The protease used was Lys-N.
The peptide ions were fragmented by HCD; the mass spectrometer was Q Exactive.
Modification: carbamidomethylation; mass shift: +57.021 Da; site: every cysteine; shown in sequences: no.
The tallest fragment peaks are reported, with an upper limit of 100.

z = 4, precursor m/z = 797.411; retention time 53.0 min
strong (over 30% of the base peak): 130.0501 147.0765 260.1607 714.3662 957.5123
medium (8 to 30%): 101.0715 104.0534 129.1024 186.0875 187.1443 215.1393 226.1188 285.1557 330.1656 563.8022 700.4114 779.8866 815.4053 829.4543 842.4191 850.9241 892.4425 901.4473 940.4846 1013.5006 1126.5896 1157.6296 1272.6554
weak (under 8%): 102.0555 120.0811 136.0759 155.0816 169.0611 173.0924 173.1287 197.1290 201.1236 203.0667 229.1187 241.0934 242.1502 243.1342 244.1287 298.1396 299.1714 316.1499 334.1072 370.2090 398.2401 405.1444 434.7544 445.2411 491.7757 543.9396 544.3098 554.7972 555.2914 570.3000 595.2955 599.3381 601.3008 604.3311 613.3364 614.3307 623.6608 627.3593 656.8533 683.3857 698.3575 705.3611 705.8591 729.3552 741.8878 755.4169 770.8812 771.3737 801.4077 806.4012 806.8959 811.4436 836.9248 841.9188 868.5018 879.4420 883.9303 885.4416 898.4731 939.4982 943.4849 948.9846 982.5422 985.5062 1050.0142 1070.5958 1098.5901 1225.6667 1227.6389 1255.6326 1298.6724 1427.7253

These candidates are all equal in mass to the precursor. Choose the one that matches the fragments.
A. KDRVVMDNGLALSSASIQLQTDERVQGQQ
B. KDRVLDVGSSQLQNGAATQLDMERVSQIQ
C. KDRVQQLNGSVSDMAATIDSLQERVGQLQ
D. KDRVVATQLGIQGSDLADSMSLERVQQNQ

KDRVQQLNGSVSDMAATIDSLQERVGQLQ, choice C. b and y ions matched: 6 for A, 4 for B, 30 for C and 3 for D.

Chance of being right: 0.99
Assigned peaks: 147.08 (y1); 130.05 (y1-NH3); 260.16 (y2); 714.37 (b13^2+); 957.51 (y8); 829.45 (y7); 815.41 (b15^2+); 892.44 (b17-H2O^2+); 779.89 (b14^2+); 850.92 (b16^2+); 1272.66 (y11); 700.41 (y6); 101.07 (immonium Q); 901.45 (b17^2+); 104.05 (immonium M); 186.09 (GQ internal); 187.14 (TI-CO internal); 1157.63 (y10); 940.48 (y8-NH3); 226.12 (b2-H2O); 1126.59 (b10); 285.16 (LNG internal); 563.80 (b10^2+); 215.14 (TI internal); 330.17 (TID internal); 243.13 (y2-NH3); 613.34 (b11^2+); 811.44 (y7-H2O); 242.15 (y2-H2O); 299.17 (GQL internal); 705.86 (b13-NH3^2+); 1070.60 (y9); 806.90 (b15-NH3^2+); 298.14 (IDS-H2O internal); 705.36 (b13-H2O^2+); 771.37 (b14-NH3^2+); 554.80 (b10-H2O^2+); 445.24 (y4); 203.07 (SD internal); 244.13 (b2); 370.21 (y3-H2O); 868.50 (b7); 173.09 (AT internal); 229.12 (ID internal); 1050.01 (b20-H2O^2+); 544.31 (y5); 1255.63 (y11-NH3); 982.54 (b8); 173.13 (SL-CO internal); 948.98 (b18-H2O^2+); 683.39 (y6-NH3); 601.30 (b17^3+); 155.08 (AT-H2O internal); 604.33 (b11-H2O^2+); 755.42 (b6); 543.94 (b15^3+); 806.40 (b15-H2O^2+); 405.14 (SDMA internal); 627.36 (b5); 656.85 (b12^2+); 201.12 (SL internal); 939.50 (y8-H2O); 197.13 (TI-H2O internal); 555.29 (b10-NH3^2+); 434.75 (b7^2+); 841.92 (b16-H2O^2+); 1225.67 (b11); 770.88 (b14-H2O^2+); 1427.73 (b13); 398.24 (VGQL internal); 102.06 (immonium E); 491.78 (b8^2+); 316.15 (IDS internal); 334.11 (SDM internal)